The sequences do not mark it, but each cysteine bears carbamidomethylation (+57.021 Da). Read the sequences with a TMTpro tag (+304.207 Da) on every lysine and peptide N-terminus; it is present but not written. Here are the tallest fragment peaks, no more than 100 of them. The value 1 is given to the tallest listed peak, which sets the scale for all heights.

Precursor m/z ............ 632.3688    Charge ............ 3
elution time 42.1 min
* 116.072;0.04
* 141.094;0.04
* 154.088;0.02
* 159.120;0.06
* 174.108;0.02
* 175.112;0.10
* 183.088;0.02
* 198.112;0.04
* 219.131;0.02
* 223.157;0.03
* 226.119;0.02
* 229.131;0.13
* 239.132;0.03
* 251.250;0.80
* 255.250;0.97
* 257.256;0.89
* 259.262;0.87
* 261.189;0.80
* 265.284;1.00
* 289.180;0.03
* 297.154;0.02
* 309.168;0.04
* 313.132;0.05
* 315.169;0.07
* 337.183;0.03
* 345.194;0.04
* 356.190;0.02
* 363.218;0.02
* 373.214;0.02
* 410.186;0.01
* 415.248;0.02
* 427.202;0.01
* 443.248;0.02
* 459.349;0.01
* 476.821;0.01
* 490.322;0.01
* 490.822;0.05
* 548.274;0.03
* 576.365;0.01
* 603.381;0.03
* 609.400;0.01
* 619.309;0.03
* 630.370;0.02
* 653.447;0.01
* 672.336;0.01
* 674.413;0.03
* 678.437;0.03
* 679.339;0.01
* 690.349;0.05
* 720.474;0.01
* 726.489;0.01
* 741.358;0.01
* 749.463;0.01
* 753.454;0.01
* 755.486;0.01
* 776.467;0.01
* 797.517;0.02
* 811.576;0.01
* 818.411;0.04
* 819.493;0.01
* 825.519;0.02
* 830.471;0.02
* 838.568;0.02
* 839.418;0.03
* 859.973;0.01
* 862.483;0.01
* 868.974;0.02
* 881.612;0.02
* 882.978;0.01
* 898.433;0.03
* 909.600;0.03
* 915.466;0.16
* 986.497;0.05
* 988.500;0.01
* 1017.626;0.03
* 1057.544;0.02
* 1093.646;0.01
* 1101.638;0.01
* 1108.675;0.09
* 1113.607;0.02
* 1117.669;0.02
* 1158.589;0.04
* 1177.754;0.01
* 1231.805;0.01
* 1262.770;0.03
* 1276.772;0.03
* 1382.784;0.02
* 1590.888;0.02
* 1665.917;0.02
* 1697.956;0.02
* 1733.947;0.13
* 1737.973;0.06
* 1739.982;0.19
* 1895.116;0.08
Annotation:
548.274 y(5)
619.309 y(6) +A
690.349 y(7) +A
818.411 y(8) +Q
915.466 y(9) +P
986.497 y(10) +A
1057.544 y(11) +A
1158.589 y(12) +T
838.568 b(2) +KT
909.600 b(3) +A
490.822 b(4)++ +A
603.381 b(6)++ +PQ
1276.772 b(7) +A
674.413 b(8)++ +A
229.131 y(2)-NH3
672.336 y(7)-H2O
898.433 y(9)-NH3
881.612 a(3)
Candidate: KTAAPQAASSQAR (prob. 0.90)
Calculated monoisotopic mass: 1894.0882 Da
Error: -1.9 ppm
Bond coverage: 8 of 12
Neutral mass: 1894.085 Da
Order not shown by the fragments: S9-R13

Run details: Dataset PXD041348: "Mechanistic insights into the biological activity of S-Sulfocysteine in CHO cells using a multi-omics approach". The biological material was derived from Cricetulus griseus. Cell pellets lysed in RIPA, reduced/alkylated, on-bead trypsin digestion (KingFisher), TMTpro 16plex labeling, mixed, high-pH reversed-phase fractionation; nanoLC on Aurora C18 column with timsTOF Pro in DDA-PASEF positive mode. Sample conditions: run type: fraction series; strain: CHO-K1 GS; material: cells; extract: tryptic peptides, high pH reversed-phase fraction; fraction: fraction 4. The protein sample was treated with trypsin for digestion. The mass spectrometer was timsTOF Pro.